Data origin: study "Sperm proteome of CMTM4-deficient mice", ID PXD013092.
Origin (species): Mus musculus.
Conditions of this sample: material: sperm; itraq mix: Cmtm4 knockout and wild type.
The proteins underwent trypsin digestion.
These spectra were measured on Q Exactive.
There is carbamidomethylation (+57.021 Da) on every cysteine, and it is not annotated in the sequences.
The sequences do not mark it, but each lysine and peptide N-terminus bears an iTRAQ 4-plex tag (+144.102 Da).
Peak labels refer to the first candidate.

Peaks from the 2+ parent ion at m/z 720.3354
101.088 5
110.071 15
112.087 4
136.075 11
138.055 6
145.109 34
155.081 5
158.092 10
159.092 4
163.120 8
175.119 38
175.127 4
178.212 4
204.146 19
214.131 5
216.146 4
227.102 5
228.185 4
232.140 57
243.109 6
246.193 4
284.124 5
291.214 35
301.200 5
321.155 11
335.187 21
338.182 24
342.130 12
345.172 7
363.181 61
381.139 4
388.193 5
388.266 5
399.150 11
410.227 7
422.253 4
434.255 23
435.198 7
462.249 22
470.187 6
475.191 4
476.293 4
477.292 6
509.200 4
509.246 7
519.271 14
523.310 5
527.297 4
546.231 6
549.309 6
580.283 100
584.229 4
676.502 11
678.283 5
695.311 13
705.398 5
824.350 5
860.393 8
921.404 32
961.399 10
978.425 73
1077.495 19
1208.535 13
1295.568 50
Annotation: [(175.119, "y1"), (338.182, "y2"), (509.246, "y4"), (580.283, "y5"), (695.311, "y6"), (824.350, "y7"), (921.404, "y8"), (978.425, "y9"), (1077.495, "y10"), (1208.535, "y11"), (232.140, "b1"), (363.181, "b2"), (462.249, "b3"), (519.271, "b4"), (860.393, "b7"), (158.092, "y1-NH3"), (321.155, "y2-NH3"), (435.198, "y3-NH3"), (678.283, "y6-NH3"), (961.399, "y9-NH3"), (345.172, "b2-H2O"), (204.146, "a1"), (335.187, "a2"), (434.255, "a3"), (155.081, "internal-GP"), (227.102, "internal-PE"), (243.109, "internal-AGN"), (284.124, "internal-GPE"), (342.130, "internal-PED"), (399.150, "internal-GPED"), (470.187, "internal-PEDAG"), (584.229, "internal-PEDAGN"), (112.087, "immonium R-NH3"), (136.075, "immonium Y"), (145.109, "tag ion")]
Matches:
1) SMVGPEDAGNYR	very strong
Modifications: only the fixed ones
Formula: C57[13C]3H94N17[15N]O21S
Calculated monoisotopic mass: 1438.6633 Da
Mass error: -4.9 ppm
Explained intensity: 75%
Backbone bonds with an ion: 10 of 11
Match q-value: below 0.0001